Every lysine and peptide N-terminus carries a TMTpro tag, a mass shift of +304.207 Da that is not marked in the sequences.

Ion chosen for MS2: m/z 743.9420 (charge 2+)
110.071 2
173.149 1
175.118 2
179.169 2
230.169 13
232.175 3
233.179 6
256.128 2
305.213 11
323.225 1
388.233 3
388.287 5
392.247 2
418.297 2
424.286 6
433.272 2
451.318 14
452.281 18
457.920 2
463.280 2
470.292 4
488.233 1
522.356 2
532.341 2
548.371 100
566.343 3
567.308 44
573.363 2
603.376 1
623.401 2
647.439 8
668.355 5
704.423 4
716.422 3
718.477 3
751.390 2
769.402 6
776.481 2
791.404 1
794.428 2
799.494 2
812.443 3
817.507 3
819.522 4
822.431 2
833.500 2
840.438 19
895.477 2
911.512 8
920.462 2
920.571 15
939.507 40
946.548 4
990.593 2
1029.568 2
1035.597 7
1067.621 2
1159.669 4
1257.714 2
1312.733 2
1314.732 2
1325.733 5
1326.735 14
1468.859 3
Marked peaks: y1+ = 451.318, y2+ = 548.371, y3+ = 647.439, y4+ = 718.477, y5+ = 819.522, y6+ = 920.571, y7+ = 1035.597, b1+ = 452.281, b2+ = 567.308, b3+ = 668.355, b4+ = 769.402, b5+ = 840.438, b6+ = 939.507, b4-H2O+ = 751.390, b5-H2O+ = 822.431, a1+ = 424.286, a5+ = 812.443, a6+ = 911.512, tag ion = 305.213
Possible identities:
1. FN(deam)TTAVPK: near certain
Modifications: deamidation on N2
Formula: C56[13C]14H113N11[15N]4O19
Error: +0.4 ppm
Explained intensity: 71%
Backbone bonds with an ion: 7 of 7
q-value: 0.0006
From protein: Myozenin-2 (Myoz2, Q9JJW5)
Order not fixed by the main ion series: none

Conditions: The sample derives from Mus musculus. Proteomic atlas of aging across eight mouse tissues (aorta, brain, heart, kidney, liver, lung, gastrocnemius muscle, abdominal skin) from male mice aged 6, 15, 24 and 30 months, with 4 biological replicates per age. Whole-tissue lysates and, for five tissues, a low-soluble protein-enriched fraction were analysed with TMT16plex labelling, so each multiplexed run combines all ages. Recorded for this sample: strain: C57BL/6J; genotype: wild type; mixed in run: ages 6, 15, 24 and 30 months. Proteins were digested with trypsin. Spectra were acquired on Orbitrap Fusion Lumos.